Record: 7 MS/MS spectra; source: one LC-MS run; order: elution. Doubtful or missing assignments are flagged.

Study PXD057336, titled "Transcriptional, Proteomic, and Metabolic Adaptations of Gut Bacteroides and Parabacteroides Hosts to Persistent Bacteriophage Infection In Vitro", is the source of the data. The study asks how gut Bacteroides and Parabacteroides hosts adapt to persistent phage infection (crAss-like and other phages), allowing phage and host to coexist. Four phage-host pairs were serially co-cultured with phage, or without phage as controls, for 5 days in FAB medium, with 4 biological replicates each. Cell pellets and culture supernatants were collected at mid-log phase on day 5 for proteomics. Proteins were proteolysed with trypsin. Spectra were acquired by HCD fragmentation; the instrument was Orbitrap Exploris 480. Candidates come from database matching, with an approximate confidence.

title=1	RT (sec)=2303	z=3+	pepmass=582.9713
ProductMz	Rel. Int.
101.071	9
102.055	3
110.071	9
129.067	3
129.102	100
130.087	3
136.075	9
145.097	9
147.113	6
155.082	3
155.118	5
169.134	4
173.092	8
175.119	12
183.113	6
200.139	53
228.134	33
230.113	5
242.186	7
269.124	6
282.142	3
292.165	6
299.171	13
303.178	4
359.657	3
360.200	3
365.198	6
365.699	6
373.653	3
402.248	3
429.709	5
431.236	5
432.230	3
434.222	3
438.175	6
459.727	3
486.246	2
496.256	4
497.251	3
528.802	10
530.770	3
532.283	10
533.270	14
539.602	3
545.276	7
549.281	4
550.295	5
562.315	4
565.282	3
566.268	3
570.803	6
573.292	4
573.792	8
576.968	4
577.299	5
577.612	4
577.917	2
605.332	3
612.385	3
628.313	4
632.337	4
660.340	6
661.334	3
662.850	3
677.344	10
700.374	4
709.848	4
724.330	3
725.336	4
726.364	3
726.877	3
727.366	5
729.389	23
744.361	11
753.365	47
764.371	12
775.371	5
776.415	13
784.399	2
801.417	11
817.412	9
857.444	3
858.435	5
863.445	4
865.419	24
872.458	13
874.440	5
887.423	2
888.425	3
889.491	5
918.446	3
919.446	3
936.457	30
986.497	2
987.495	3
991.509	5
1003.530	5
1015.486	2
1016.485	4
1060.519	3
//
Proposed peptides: {"LKSYDHNLVDKSAEK": "confident"}
Mods: none
Chemical formula: C76H123N21O26
Error: -1.6 ppm
From protein: Small ribosomal subunit protein uS10 (rpsJ, Q8A475)
Identified fragments: 147.113 -> y1, 434.222 -> y4, 562.315 -> y5, 677.344 -> y6, 776.415 -> y7, 889.491 -> y8, 1003.530 -> y9, 570.803 -> y10 2+, 628.313 -> y11 2+, 709.848 -> y12 2+, 753.365 -> y13 2+, 817.412 -> y14 2+, 545.276 -> y14 3+, 242.186 -> b2, 744.361 -> b6, 429.709 -> b7 2+, 486.246 -> b8 2+, 129.102 -> y1-H2O, 130.087 -> y1-NH3, 872.458 -> y8-NH3, 986.497 -> y9-NH3, 726.364 -> b6-H2O, 727.366 -> b13-H2O 2+, 576.968 -> precursor-H2O 3+, 577.299 -> precursor-NH3 3+, 102.055 -> imm(E), 110.071 -> imm(H), 136.075 -> imm(Y), 987.495 -> y9-NH3 13C
Probably mixed in: YKPGNPTEQPVTQER (3+), giving 175.119 -> y1, 292.165 -> b2, 533.270 -> y4, 632.337 -> y5, 729.389 -> y6, 857.444 -> y7, 887.423 -> b8, 1015.486 -> b9

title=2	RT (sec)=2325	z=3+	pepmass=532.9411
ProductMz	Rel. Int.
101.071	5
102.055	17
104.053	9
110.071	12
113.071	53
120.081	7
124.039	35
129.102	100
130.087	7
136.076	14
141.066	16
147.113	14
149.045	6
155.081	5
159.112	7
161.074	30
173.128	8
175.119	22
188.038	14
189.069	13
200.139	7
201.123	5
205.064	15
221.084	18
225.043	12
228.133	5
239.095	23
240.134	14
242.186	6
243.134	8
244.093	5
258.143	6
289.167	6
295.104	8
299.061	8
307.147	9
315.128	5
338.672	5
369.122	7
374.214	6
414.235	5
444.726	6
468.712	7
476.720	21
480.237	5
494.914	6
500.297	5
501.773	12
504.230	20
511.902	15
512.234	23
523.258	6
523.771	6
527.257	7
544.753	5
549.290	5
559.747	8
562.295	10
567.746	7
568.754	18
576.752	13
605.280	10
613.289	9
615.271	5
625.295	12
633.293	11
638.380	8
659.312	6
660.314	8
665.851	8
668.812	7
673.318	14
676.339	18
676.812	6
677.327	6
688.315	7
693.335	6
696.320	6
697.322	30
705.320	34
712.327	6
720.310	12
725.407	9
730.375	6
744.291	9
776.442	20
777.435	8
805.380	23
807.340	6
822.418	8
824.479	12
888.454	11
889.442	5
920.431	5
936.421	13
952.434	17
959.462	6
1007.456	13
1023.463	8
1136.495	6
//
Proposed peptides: {"AKGVAFAPGANPM(+15.99)HGR": "probable"}
Mods: oxidation on M13
Chemical formula: C69H109N23O19S
Error: +1.5 ppm
Identified fragments: 175.119 -> y1, 613.289 -> y5, 307.147 -> y5 2+, 952.434 -> y9, 476.720 -> y9 2+, 1023.463 -> y10, 512.234 -> y10 2+, 200.139 -> b2, 549.290 -> y5-CH4SO, 444.726 -> y9-CH4SO 2+, 240.134 -> b3-NH3, 120.081 -> b3-H2O 2+, 725.407 -> b8-NH3, 527.257 -> precursor-NH3 3+, 104.053 -> imm(M), 110.071 -> imm(H)
Probably mixed in: GM(+15.99)GSLEAMENGSKDR (3+), giving 205.064 -> b2, 562.295 -> y5, 676.339 -> y6, 805.380 -> y7, 936.421 -> y8, 1007.456 -> y9, 1136.495 -> y10

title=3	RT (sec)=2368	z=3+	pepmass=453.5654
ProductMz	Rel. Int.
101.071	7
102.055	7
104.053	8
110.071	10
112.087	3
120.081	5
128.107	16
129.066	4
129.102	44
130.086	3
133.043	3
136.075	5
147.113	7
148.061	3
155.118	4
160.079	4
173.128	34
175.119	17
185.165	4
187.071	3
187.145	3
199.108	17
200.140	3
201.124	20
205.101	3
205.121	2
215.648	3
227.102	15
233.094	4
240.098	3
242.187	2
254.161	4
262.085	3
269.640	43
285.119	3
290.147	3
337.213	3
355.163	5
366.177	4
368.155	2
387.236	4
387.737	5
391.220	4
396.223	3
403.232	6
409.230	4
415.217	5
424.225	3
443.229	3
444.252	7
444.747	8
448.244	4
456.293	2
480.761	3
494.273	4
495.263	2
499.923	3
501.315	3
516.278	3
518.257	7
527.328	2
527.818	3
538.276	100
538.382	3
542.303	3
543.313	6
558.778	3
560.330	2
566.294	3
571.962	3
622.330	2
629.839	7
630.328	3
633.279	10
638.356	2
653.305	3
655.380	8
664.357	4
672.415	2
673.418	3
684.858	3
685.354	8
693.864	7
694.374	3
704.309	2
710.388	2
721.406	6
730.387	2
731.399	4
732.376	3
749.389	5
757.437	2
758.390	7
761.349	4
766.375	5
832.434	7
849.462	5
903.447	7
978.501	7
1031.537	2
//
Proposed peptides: {"KLVEQGADDIDR": "probable"}
Mods: none
Chemical formula: C56H95N17O22
Error: -6.9 ppm
Identified fragments: 175.119 -> y1, 290.147 -> y2, 403.232 -> y3, 518.257 -> y4, 633.279 -> y5, 761.349 -> y7, 242.187 -> b2, 655.380 -> b6, 638.356 -> b6-NH3, 101.071 -> imm(Q), 102.055 -> imm(E), 112.087 -> imm(R-NH3)

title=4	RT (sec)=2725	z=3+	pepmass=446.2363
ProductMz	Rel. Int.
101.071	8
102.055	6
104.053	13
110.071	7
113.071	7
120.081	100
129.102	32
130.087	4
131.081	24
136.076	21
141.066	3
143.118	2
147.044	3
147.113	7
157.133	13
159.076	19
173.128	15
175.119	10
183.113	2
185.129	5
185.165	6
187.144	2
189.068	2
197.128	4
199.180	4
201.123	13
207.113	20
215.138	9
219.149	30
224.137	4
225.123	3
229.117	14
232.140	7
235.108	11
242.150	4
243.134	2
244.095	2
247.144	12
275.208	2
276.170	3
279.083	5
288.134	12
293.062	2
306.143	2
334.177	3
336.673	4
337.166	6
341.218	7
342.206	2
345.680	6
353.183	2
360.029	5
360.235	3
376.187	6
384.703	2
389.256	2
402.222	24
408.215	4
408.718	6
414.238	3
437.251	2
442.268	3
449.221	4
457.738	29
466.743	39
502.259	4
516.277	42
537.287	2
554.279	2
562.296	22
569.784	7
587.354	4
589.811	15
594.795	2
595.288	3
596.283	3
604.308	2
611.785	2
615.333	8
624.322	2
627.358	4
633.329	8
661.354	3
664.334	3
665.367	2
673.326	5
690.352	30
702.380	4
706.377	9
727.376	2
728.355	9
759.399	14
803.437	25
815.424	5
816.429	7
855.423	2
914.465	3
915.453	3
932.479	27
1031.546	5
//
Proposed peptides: {"ASFVELQDSKGR": "probable"}
Mods: none
Chemical formula: C57H93N17O20
Error: +6.6 ppm
Identified fragments: 175.119 -> y1, 232.140 -> y2, 360.235 -> y3, 224.137 -> y4 2+, 562.296 -> y5, 690.352 -> y6, 345.680 -> y6 2+, 803.437 -> y7, 402.222 -> y7 2+, 932.479 -> y8, 466.743 -> y8 2+, 1031.546 -> y9, 516.277 -> y9 2+, 589.811 -> y10 2+, 633.329 -> y11 2+, 159.076 -> b2, 306.143 -> b3, 673.326 -> y6-NH3, 336.673 -> y6-H2O 2+, 337.166 -> y6-NH3 2+, 914.465 -> y8-H2O, 915.453 -> y8-NH3, 457.738 -> y8-H2O 2+, 624.322 -> y11-H2O 2+, 141.066 -> b2-H2O, 288.134 -> b3-H2O, 131.081 -> a2, 201.123 -> int. VE-CO, 207.113 -> int. SF-CO, 215.138 -> int. EL-CO, 219.149 -> int. FV-CO, 225.123 -> int. EL-H2O, 229.117 -> int. VE, 235.108 -> int. SF, 242.150 -> int. LQ, 243.134 -> int. EL, 247.144 -> int. FV, 334.177 -> int. SFV, 376.187 -> int. FVE, 101.071 -> imm(Q), 102.055 -> imm(E), 120.081 -> imm(F)

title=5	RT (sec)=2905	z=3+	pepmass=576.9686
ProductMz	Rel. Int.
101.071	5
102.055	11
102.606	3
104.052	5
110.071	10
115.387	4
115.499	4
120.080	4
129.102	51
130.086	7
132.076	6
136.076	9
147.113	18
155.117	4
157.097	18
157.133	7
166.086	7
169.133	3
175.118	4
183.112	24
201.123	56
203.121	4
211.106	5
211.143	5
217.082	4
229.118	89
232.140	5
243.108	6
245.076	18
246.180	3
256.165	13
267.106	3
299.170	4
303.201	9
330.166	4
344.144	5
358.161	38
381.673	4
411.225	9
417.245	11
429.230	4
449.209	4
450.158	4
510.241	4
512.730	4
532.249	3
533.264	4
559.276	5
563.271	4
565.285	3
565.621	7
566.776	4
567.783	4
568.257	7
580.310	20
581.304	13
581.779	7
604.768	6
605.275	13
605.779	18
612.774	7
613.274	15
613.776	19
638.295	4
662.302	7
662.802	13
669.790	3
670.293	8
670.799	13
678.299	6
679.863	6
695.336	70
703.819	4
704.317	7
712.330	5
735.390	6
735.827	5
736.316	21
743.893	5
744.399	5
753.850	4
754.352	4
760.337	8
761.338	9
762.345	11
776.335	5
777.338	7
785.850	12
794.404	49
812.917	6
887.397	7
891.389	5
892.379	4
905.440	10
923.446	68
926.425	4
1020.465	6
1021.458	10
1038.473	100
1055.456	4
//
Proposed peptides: {"NQQLLLKEESHFDK": "probable"}
Mods: none
Chemical formula: C76H121N21O25
Error: -0.2 ppm
Identified fragments: 147.113 -> y1, 762.345 -> y6, 381.673 -> y6 2+, 891.389 -> y7, 510.241 -> y8 2+, 566.776 -> y9 2+, 679.863 -> y11 2+, 743.893 -> y12 2+, 243.108 -> b2, 129.102 -> y1-H2O, 130.086 -> y1-NH3, 735.390 -> y12-NH3 2+, 580.310 -> b5-NH3, 101.071 -> imm(Q), 102.055 -> imm(E), 110.071 -> imm(H), 120.080 -> imm(F), 744.399 -> y12 2+ 13C
Probably mixed in: IDEVDYNGVK (2+), giving 229.118 -> b2, 246.180 -> y2, 303.201 -> y3, 358.161 -> b3, 417.245 -> y4, 695.336 -> y6, 794.404 -> y7, 923.446 -> y8, 1038.473 -> y9

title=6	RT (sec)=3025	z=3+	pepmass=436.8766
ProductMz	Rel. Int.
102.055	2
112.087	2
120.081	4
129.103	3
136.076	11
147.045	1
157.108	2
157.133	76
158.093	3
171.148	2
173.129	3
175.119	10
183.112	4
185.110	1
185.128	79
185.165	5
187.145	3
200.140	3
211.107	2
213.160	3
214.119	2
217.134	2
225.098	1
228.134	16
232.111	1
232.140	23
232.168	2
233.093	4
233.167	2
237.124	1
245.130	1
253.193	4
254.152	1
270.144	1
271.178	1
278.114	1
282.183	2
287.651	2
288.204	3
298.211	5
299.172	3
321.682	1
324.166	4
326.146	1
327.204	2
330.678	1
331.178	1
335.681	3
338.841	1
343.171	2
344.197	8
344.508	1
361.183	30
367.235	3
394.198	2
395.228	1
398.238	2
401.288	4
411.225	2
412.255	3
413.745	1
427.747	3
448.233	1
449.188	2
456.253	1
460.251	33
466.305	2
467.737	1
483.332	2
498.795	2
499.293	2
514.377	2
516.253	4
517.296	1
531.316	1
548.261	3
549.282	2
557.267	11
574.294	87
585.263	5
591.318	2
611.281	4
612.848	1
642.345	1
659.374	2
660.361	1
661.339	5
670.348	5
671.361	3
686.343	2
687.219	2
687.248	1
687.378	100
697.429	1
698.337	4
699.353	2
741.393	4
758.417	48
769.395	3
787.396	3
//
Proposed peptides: {"YNPFTHTIC(+57.02)R": "probable"}
Mods: carbamidomethylation on C9
Chemical formula: C58H85N17O16S
Error: -0.1 ppm
From protein: PhoH family protein (DWX27_07780, A0A3E4I5E6)
Identified fragments: 175.119 -> y1, 448.233 -> y3, 549.282 -> y4, 686.343 -> y5, 787.396 -> y6, 394.198 -> y6 2+, 467.737 -> y7 2+, 516.253 -> y8 2+, 344.508 -> y8 3+, 278.114 -> b2, 157.108 -> y1-H2O, 158.093 -> y1-NH3, 112.087 -> imm(R-NH3), 120.081 -> imm(F), 136.076 -> imm(Y)
Probably mixed in: LALNVEGR (2+), giving 185.128 -> b2, 232.140 -> y2, 298.211 -> b3, 361.183 -> y3, 412.255 -> b4, 460.251 -> y4, 574.294 -> y5, 687.378 -> y6, 758.417 -> y7

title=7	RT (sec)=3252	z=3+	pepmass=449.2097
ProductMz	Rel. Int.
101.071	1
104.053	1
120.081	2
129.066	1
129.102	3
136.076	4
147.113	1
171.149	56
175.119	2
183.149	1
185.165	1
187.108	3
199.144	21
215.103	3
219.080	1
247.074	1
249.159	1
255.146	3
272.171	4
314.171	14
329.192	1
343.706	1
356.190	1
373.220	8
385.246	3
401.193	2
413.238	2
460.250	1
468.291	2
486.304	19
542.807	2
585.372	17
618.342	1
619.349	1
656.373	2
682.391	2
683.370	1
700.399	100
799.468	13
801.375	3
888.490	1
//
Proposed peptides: {"IDMANPNMHFR": "possible"}
Identified fragments: 175.119 -> y1, 801.375 -> y6, 401.193 -> y6 2+, 104.053 -> imm(M), 120.081 -> imm(F)
Probably mixed in: VVDVLTPR (2+), giving 199.144 -> b2, 272.171 -> y2, 314.171 -> b3, 373.220 -> y3, 413.238 -> b4, 486.304 -> y4, 585.372 -> y5, 700.399 -> y6, 799.468 -> y7